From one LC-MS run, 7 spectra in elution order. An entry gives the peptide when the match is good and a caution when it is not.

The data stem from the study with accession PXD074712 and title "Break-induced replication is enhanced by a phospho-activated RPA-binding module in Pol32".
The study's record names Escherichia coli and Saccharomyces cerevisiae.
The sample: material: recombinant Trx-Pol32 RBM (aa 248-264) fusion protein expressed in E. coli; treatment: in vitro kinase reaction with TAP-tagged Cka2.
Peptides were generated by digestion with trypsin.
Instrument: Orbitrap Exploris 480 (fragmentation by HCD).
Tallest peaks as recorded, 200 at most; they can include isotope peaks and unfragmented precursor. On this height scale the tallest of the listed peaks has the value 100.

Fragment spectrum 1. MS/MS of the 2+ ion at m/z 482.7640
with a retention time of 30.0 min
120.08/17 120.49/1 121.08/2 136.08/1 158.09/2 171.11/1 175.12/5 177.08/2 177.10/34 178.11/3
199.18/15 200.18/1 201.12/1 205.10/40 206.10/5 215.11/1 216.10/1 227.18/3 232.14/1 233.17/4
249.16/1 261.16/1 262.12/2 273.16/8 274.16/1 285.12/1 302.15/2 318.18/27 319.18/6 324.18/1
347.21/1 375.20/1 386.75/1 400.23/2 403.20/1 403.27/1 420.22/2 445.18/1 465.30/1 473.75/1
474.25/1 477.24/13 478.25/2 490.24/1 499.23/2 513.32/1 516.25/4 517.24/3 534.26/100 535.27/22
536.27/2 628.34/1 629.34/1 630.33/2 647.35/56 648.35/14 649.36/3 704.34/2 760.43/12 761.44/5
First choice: GFLIGGTSGR
Match confidence: confident
Mods: none | Calculated mass: 963.5138 Da | Error: -0.3 ppm | Measured neutral mass: 963.513 Da
Peaks accounted for:
120.08 → immonium F
121.08 → immonium F isotope
158.09 → y1-NH3
171.11 → int(IG)
175.12 → y1
177.10 → a2
178.11 → a2 isotope
199.18 → int(LI-CO)
200.18 → int(LI-CO) isotope
205.10 → b2
206.10 → b2 isotope
215.11 → y2-NH3
216.10 → int(GGT)
227.18 → int(LI)
232.14 → y2
233.17 → int(FL-CO)
261.16 → int(FL)
302.15 → y3-NH3
318.18 → b3
324.18 → y7++
403.20 → y4-NH3
420.22 → y4
477.24 → y5
478.25 → y5 isotope
516.25 → y6-H2O
517.24 → y6-NH3
534.26 → y6
535.27 → y6 isotope
536.27 → y6 2nd isotope
629.34 → y7-H2O
647.35 → y7
648.35 → y7 isotope
649.36 → y7 2nd isotope
760.43 → y8
761.44 → y8 isotope

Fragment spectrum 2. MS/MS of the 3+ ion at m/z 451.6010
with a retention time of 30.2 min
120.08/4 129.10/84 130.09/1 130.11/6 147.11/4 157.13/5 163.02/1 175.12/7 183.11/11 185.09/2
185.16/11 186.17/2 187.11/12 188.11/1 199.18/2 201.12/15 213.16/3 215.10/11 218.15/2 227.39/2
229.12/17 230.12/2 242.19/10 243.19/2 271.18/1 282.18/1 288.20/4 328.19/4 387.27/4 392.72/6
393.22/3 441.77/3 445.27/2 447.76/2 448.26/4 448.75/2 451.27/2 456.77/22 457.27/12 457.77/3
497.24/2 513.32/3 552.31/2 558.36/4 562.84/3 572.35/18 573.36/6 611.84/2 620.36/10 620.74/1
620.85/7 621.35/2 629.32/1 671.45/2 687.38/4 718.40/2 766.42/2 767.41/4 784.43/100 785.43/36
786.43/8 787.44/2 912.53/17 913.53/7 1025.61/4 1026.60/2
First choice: LDVIKPDGQVLR
Match confidence: confident
Mods: none | Calculated mass: 1351.7823 Da | Error: -0.9 ppm | Measured neutral mass: 1351.781 Da
Peaks accounted for:
175.12 → y1
185.16 → int(VI-CO)
186.17 → int(VI-CO) isotope
187.11 → int(DV-CO)
188.11 → int(DV-CO) isotope
201.12 → a2
213.16 → int(VI)
215.10 → int(DV)
229.12 → b2
230.12 → b2 isotope
242.19 → int(IK)
243.19 → int(IK) isotope
271.18 → y2-NH3
288.20 → y2
328.19 → b3
387.27 → y3
392.72 → y7++
393.22 → y7++ isotope
447.76 → y8-H2O++
448.26 → y8-NH3++
456.77 → y8++
457.27 → y8++ isotope
457.77 → y8++ 2nd isotope
497.24 → int(PDGQV)
562.84 → y10++
572.35 → y5
573.36 → y5 isotope
611.84 → y11-NH3++
620.36 → y11++
620.85 → y11++ isotope
621.35 → y11++ 2nd isotope
687.38 → y6
766.42 → y7-H2O
767.41 → y7-NH3
784.43 → y7
785.43 → y7 isotope
786.43 → y7 2nd isotope
912.53 → y8
913.53 → y8 isotope
1025.61 → y9

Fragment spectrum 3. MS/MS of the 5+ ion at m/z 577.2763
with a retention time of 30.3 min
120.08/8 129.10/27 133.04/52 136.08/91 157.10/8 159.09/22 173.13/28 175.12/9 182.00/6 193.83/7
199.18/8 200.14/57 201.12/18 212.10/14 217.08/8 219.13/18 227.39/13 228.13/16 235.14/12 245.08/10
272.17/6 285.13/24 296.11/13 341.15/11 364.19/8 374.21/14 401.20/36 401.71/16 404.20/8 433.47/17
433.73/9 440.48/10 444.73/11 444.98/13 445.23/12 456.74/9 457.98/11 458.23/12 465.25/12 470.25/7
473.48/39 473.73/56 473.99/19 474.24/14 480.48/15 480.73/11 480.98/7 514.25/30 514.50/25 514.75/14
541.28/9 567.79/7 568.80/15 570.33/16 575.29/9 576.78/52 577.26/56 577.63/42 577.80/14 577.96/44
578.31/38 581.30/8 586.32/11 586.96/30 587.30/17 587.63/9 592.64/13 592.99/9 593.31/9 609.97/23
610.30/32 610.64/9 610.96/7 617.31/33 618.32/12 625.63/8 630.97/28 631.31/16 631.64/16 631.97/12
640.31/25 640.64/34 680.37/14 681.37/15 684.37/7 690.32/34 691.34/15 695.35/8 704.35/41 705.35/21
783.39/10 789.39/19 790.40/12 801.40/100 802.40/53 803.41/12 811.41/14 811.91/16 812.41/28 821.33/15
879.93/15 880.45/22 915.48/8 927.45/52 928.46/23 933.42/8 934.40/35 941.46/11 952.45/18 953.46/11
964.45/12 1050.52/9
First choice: HFLKPWEPVRDESHC[+57.0215]YPSGWQAR
Match confidence: fairly confident
Mods: carbamidomethylation on C15 | Calculated mass: 2881.3507 Da | Error: -1.9 ppm | Measured neutral mass: 2881.345 Da
Peaks accounted for:
120.08 → immonium F
133.04 → immonium C(cam)
136.08 → immonium Y
159.09 → immonium W
175.12 → y1
285.13 → b2
374.21 → y3
401.20 → y7++
401.71 → y7++ isotope
473.73 → y8-H2O++
474.24 → y8-H2O++ isotope
541.28 → b13+++
586.96 → b14+++
587.30 → b14+++ isotope
587.63 → b14+++ 2nd isotope
617.31 → y5
618.32 → y5 isotope
640.31 → b15+++
704.35 → y6
705.35 → y6 isotope
783.39 → y7-H2O
801.40 → y7
802.40 → y7 isotope
803.41 → y7 2nd isotope
811.41 → b13++
811.91 → b13++ isotope
812.41 → b13++ 2nd isotope
879.93 → b14++
964.45 → y8
Probably co-isolated: SLYVDTAPMR (2+, m/z 576.79): b2 201.12, b3 364.19, y6 690.32, y7 789.39, y8 952.45

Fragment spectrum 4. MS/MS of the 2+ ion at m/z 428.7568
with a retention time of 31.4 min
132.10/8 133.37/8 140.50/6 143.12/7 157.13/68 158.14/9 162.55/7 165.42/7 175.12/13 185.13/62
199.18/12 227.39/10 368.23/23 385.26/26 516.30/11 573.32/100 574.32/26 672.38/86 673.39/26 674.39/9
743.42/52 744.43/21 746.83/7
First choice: LAVGMPIR
Match confidence: confident
Mods: none | Calculated mass: 855.5000 Da | Error: -1.2 ppm | Measured neutral mass: 855.499 Da
Peaks accounted for:
157.13 → a2
158.14 → a2 isotope
175.12 → y1
185.13 → b2
368.23 → y3-NH3
385.26 → y3
516.30 → y4
573.32 → y5
574.32 → y5 isotope
672.38 → y6
673.39 → y6 isotope
674.39 → y6 2nd isotope
743.42 → y7
744.43 → y7 isotope

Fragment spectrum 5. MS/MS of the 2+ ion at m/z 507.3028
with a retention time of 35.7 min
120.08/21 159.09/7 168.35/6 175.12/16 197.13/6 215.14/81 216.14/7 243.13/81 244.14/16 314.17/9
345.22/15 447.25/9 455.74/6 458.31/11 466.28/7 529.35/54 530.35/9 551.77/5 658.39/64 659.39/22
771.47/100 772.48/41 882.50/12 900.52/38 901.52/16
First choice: IEIEAIAVR
Match confidence: tentative
Could also be: LEIEAIAVR, tentative
Measured neutral mass: 1012.591 Da
Peaks accounted for for the first candidate:
175.12 → y1
215.14 → a2
216.14 → a2 isotope
243.13 → b2
244.14 → b2 isotope
314.17 → int(IEA)
345.22 → y3
458.31 → y4
529.35 → y5
530.35 → y5 isotope
658.39 → y6
659.39 → y6 isotope
771.47 → y7
772.48 → y7 isotope
882.50 → y8-H2O
900.52 → y8
901.52 → y8 isotope

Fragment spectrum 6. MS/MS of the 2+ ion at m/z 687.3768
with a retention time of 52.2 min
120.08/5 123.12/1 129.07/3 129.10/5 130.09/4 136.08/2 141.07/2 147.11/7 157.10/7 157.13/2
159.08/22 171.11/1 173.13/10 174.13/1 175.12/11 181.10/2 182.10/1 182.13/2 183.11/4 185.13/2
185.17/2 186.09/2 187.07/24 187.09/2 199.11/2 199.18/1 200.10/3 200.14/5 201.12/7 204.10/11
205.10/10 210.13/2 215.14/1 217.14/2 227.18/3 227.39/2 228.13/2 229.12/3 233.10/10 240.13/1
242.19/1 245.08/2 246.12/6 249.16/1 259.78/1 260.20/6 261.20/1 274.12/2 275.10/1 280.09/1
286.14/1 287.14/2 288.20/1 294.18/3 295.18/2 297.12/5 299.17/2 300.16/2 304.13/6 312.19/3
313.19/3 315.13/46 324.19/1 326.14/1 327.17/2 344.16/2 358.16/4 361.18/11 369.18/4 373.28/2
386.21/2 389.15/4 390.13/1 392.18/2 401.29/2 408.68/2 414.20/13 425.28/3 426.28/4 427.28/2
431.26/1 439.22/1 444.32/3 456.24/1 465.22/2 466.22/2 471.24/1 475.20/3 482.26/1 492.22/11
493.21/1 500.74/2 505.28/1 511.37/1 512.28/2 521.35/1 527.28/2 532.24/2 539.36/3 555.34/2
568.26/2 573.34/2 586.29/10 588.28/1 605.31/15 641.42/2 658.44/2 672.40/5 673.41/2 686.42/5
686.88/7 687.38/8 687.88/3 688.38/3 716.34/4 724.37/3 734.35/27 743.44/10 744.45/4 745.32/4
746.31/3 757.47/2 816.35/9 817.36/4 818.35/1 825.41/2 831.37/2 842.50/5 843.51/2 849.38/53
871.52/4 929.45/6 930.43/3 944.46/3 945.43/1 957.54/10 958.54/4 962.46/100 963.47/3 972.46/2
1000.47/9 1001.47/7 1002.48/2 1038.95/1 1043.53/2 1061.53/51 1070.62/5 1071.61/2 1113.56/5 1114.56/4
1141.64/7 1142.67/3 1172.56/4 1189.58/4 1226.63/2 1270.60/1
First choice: TMALDVAGVDILR
Match confidence: fairly confident
Mods: none | Calculated mass: 1372.7384 Da | Error: +0.4 ppm | Measured neutral mass: 1372.739 Da
Peaks accounted for:
175.12 → y1
233.10 → b2
288.20 → y2
304.13 → b3
401.29 → y3
532.24 → b5
672.40 → y6
673.41 → y6 isotope
743.44 → y7
744.45 → y7 isotope
842.50 → y8
843.51 → y8 isotope
957.54 → y9
958.54 → y9 isotope
1070.62 → y10

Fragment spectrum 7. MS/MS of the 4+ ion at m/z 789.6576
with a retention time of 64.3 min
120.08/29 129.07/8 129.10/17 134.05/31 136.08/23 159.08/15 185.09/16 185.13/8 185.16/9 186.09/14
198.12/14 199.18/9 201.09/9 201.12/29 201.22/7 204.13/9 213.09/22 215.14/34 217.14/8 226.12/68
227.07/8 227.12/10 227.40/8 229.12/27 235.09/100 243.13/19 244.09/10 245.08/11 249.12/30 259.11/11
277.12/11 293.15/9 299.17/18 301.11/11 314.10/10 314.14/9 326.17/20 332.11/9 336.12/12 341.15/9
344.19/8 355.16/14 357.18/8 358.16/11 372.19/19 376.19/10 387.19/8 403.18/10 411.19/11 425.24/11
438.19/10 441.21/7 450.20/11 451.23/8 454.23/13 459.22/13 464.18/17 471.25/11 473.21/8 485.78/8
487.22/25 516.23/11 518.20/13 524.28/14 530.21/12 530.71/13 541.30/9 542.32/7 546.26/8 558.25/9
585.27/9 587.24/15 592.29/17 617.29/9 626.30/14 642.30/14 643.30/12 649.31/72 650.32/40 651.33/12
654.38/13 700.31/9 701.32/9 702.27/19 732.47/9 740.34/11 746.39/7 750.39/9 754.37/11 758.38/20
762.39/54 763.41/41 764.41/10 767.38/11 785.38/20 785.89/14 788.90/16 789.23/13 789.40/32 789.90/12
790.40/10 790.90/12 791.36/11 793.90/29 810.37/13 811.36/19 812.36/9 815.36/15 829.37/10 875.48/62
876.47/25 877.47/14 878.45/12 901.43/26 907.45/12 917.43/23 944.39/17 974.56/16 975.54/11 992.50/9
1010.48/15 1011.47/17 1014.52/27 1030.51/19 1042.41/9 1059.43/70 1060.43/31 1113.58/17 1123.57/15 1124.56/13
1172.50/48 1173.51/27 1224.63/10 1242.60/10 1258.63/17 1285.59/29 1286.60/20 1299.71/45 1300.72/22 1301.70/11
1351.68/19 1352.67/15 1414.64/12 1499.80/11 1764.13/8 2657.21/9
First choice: QGIELIQGYDASQLDPQPDLVIIGNAMTR
Match confidence: fairly confident
Mods: none | Calculated mass: 3154.5969 Da | Error: +1.4 ppm | Measured neutral mass: 3154.601 Da
Peaks accounted for:
136.08 → immonium Y
186.09 → b2
299.17 → b3
411.19 → b4-NH3
524.28 → b5-NH3
541.30 → b5
592.29 → y5
649.31 → y6
654.38 → b6
762.39 → y7
875.48 → y8
974.56 → y9
1299.71 → y12
1300.72 → y12 isotope